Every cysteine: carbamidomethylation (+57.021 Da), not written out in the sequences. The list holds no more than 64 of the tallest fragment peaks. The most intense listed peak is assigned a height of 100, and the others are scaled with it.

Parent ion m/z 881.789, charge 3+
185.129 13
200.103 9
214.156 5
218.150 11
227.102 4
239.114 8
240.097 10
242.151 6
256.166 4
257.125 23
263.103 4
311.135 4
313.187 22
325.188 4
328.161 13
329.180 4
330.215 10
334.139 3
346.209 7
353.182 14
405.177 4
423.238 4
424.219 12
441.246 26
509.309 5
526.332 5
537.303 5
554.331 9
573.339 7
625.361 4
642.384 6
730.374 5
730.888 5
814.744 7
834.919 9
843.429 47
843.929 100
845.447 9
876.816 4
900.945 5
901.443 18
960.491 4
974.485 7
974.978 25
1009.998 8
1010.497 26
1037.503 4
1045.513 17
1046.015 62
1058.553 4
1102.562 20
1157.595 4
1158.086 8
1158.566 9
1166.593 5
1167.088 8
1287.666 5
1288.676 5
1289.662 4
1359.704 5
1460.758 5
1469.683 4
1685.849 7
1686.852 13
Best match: LAQQIAAFDPETATQVDRDNLQAK
Probability correct: 0.99
PTMs: none; Formula: C113H183N33O40; Calculated mass: 2642.3300 Da; Matched intensity: 38%; Cleavages seen: 13 of 23
Assigned peaks: 185.129 [b2], 218.150 [y2], 256.166 [int(IAA)], 313.187 [b3], 328.161 [int(AQQ)], 329.180 [y3-NH3], 334.139 [int(AFD)], 346.209 [y3], 405.177 [int(AAFD)], 423.238 [b4-H2O], 424.219 [b4-NH3], 441.246 [b4], 526.332 [a5], 537.303 [b5-NH3], 554.331 [b5], 573.339 [y5], 730.374 [y13²⁺], 834.919 [y15-NH3²⁺], 843.429 [y15²⁺], 900.945 [y16²⁺], 1009.998 [y18²⁺], 1045.513 [y19²⁺], 1058.553 [y9], 1166.593 [b11-H2O], 1287.666 [y11], 1288.676 [y11 13C], 1685.849 [y15], 1686.852 [y15 13C]

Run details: The sample comes from Burkholderia sp. H5.7(2011). Experimental condition: strain: SRS-46; genome: SAMN08567954; material: cells; treatment: uranyl nitrate; dose: 1000 µM uranium; time: 1 day; medium: 4 M medium with 0.04% yeast extract. The protease used was trypsin. The experiment used Q Exactive as its mass spectrometer.